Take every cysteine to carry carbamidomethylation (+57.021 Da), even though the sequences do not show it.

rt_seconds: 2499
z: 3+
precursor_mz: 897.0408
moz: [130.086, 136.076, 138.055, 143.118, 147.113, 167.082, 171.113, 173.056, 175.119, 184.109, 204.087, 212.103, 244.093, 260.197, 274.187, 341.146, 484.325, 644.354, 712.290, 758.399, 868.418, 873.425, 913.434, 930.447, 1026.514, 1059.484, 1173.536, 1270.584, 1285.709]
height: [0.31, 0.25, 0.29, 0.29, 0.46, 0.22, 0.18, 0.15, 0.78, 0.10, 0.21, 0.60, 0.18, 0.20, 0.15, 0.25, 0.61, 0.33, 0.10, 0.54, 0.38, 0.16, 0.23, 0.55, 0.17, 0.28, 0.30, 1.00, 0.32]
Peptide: GIGDACDTDADGDGVPNEGDNCPLVR
Posterior probability: 90%
Could also be: nothing close
Monoisotopic mass: 2688.1028 Da
Precursor mass error: -0.8 ppm
Bond coverage: 11 of 25
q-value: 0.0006
Neutral mass: 2688.101 Da
Specificity: one end was not made by the enzyme
Order not shown by the fragments: G1-I2, G3-V15, P23-L24
Identified fragments:
y1 +R	175.119
y2 +V	274.187
y4 +PL	484.325
y5 +C	644.354
y6 +N	758.399
y7 +D	873.425
y8 +G	930.447
y9 +E	1059.484
y10 +N	1173.536
y11 +P	1270.584
b2 +GI	171.113
a2	143.118
GD internal	173.056
PN-CO internal	184.109
PN internal	212.103
NE internal	244.093
PNE internal	341.146

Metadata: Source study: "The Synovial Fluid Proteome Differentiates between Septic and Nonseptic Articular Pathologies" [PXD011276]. Organism: Equus caballus. Conditions of this sample: material: synovial fluid; health: osteochondrosis; extract: ProteoMiner low-abundance protein enrichment, on-bead tryptic digest. The digestion used trypsin. Instrument = Q Exactive.